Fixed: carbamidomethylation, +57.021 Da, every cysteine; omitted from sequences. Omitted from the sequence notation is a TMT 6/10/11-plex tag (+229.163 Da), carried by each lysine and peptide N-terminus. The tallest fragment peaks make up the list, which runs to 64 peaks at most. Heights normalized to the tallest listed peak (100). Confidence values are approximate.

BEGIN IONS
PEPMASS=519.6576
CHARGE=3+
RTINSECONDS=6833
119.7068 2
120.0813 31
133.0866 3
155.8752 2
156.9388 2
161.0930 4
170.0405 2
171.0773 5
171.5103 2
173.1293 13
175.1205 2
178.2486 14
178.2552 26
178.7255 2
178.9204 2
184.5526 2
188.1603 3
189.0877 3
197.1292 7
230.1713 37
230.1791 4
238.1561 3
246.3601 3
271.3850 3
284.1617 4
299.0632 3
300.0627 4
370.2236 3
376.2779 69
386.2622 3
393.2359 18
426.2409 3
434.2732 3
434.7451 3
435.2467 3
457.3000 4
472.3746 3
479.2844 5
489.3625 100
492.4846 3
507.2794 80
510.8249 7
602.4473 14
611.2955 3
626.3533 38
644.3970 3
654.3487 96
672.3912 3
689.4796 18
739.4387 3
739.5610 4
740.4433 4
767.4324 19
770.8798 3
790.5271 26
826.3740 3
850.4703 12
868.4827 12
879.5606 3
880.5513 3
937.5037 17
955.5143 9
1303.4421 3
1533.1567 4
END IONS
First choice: YNFITSIIK
Probability correct: 0.99
Next best: -
PTMs: only the fixed ones
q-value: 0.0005
Source protein: Ferrous iron transport protein B (Dhaf_3459, B8FQ16)
Position in protein: 244-252
Order taken from the database: none
What each peak is: 120.08 imm. F, 161.09 internal-TS-CO, 171.08 internal-TS-H2O, 189.09 internal-TS, 230.17 whole tag, 376.28 y1, 393.24 b1, 479.28 a2, 489.36 y2, 507.28 b2, 602.45 y3, 626.35 a3, 654.35 b3, 689.48 y4, 739.44 a4, 767.43 b4, 790.53 y5, 850.47 b5-H2O, 868.48 b5, 937.50 b6-H2O, 955.51 b6

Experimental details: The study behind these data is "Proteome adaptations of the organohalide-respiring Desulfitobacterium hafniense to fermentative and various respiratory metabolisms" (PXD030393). Sample organism: Desulfitobacterium hafniense DCB-2. Experimental condition: strain: DCB-2; material: cells; extract: OFF-Gel peptide fraction; fraction: 12. The protein sample was treated with trypsin for digestion. Precursors were fragmented using HCD; instrument: Orbitrap Fusion Lumos.